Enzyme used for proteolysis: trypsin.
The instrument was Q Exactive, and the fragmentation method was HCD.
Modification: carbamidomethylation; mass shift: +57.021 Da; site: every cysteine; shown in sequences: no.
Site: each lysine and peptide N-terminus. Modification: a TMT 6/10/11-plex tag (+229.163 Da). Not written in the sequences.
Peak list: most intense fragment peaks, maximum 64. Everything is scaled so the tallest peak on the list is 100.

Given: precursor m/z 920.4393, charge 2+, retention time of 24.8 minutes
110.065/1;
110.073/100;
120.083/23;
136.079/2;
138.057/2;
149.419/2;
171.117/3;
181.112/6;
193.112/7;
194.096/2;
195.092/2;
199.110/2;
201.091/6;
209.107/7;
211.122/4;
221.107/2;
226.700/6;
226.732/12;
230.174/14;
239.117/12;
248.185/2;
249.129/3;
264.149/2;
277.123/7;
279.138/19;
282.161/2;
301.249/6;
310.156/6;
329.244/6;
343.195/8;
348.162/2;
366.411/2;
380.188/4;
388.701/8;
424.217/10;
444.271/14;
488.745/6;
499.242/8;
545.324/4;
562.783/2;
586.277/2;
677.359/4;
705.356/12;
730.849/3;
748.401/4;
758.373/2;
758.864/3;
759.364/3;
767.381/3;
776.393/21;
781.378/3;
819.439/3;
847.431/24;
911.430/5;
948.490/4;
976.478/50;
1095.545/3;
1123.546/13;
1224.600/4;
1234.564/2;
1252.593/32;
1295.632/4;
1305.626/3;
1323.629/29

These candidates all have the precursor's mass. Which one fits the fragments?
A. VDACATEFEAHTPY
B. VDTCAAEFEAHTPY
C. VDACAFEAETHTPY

Selected: B, VDTCAAEFEAHTPY. Compare the matched b and y ions: 11 for A, 14 for B and 7 for C.

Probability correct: 0.99
Annotation: 110.073 [immonium H], 120.083 [immonium F], 136.079 [immonium Y], 171.117 [int. TP-CO], 181.112 [int. AH-CO], 199.110 [int. TP], 201.091 [int. AE], 209.107 [int. AH], 211.122 [int. HT-CO], 221.107 [int. HT-H2O], 230.174 [intact tag], 239.117 [int. HT], 249.129 [int. EF-CO], 277.123 [int. EF], 279.138 [y2], 301.249 [a1], 310.156 [int. AHT], 329.244 [b1], 348.162 [int. AEF], 380.188 [y3], 444.271 [b2], 499.242 [y4-H2O], 545.324 [b3], 677.359 [a4], 705.356 [b4], 730.849 [b11(2+)], 748.401 [a5], 776.393 [b5], 781.378 [b12(2+)], 819.439 [a6], 847.431 [b6], 911.430 [precursor-H2O(2+)], 948.490 [a7], 976.478 [b7], 1095.545 [a8], 1123.546 [b8], 1224.600 [a9], 1252.593 [b9], 1295.632 [a10], 1305.626 [b10-H2O], 1323.629 [b10]